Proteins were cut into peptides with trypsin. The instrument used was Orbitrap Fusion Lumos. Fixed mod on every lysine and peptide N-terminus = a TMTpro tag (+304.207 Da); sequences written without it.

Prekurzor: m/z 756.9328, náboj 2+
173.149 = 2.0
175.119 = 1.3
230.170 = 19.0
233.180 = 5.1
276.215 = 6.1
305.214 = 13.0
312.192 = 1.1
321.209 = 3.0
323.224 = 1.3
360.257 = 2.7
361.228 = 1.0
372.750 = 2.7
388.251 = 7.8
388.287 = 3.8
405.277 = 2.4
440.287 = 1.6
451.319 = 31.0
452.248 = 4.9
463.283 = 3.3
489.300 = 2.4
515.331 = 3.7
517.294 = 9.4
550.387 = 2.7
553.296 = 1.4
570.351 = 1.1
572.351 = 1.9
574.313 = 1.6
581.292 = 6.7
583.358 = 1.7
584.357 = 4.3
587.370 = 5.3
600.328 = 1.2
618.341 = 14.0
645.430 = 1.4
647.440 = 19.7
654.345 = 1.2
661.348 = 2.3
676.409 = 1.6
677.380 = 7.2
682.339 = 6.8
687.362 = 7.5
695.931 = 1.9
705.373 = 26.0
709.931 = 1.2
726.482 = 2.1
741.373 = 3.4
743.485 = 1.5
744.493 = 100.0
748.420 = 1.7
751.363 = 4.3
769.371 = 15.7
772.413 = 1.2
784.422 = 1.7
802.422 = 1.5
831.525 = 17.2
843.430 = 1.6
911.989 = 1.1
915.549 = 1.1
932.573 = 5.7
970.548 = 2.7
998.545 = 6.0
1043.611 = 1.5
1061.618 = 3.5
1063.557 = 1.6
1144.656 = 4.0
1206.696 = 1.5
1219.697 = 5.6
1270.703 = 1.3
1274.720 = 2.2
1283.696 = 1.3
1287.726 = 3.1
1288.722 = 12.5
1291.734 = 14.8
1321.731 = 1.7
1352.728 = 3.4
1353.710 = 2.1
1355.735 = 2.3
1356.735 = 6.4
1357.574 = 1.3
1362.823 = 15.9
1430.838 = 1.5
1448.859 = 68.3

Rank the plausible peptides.
M[Oxidation]ETSPPVK, firm

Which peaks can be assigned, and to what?
451.319: y1, 550.387: y2, 647.440: y3, 744.493: y4, 372.750: y4(2+), 831.525: y5, 932.573: y6, 1061.618: y7, 452.248: b1, 581.292: b2, 682.339: b3, 769.371: b4, 726.482: y4-H2O, 915.549: y6-NH3, 1043.611: y7-H2O, 517.294: b2-CH4SO, 618.341: b3-CH4SO, 705.373: b4-CH4SO, 751.363: b4-H2O, 802.422: b5-CH4SO, 998.545: b7-CH4SO, 553.296: a2, 654.345: a3, 741.373: a4, 748.420: precursor-NH3(2+), 305.214: tag ion

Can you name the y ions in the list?
y1, y2, y3, y4, y5, y6 and y7.

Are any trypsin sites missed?
Missed sites: 0.

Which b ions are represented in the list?
b1, b2, b3 and b4.

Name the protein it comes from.
Versican core protein (Vcan, Q62059), residues 26 to 33.